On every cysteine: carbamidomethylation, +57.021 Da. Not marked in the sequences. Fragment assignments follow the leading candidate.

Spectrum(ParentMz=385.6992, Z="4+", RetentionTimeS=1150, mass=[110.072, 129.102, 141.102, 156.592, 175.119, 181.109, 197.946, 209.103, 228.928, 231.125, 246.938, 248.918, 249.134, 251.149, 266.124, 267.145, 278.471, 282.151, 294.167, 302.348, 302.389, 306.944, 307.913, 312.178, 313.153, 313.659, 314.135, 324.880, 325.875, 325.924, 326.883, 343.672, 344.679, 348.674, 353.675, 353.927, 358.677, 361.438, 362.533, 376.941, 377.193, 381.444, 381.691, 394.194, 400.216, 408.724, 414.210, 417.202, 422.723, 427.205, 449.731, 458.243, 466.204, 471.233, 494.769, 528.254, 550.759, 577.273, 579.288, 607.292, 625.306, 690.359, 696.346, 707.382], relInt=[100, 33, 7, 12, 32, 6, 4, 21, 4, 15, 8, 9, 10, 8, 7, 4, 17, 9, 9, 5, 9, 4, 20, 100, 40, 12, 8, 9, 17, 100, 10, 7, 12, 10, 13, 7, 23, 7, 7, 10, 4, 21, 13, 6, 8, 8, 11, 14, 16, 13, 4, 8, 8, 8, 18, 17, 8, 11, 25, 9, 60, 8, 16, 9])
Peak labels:
* 110.072 = immonium H
* 156.592 = y2++
* 175.119 = y1
* 209.103 = y5+++
* 249.134 = b2-NH3
* 251.149 = internal LH
* 266.124 = internal HQ
* 278.471 = y7+++
* 282.151 = b7+++
* 294.167 = y2-H2O
* 312.178 = y2
* 313.153 = y5++
* 314.135 = internal PTD
* 348.674 = y6++
* 353.675 = y12++++
* 353.927 = y12++++ isotope
* 377.193 = b3-NH3
* 381.444 = parent-NH3++++
* 381.691 = parent-NH3++++ isotope
* 414.210 = b7-NH3++
* 417.202 = y7++
* 422.723 = b7++
* 427.205 = y3
* 449.731 = b8-NH3++
* 458.243 = b8++
* 466.204 = internal HQEA
* 471.233 = y12+++
* 528.254 = y4
* 577.273 = b5-NH3
* 607.292 = y5-H2O
* 625.306 = y5
* 690.359 = b6-NH3
* 696.346 = y6
* 707.382 = b6
Call: KHQEALHAPTDHR
P(correct): 99%
Modifications: none
Elemental formula: C65H102N24O20
Precursor mass error: -1.6 ppm
Protein match: Serine/threonine-protein kinase MRCK gamma (CDC42BPG, Q6DT37)
Location: 432-444
Organism: Homo sapiens
Precursor neutral mass: 1538.768 Da
Stretches of unproven order: H2-L6

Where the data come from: The sample analysed here came from Homo sapiens. Sample details: material: cultured breast cancer cells. The proteins underwent trypsin digestion. MS2 fragmentation method: HCD.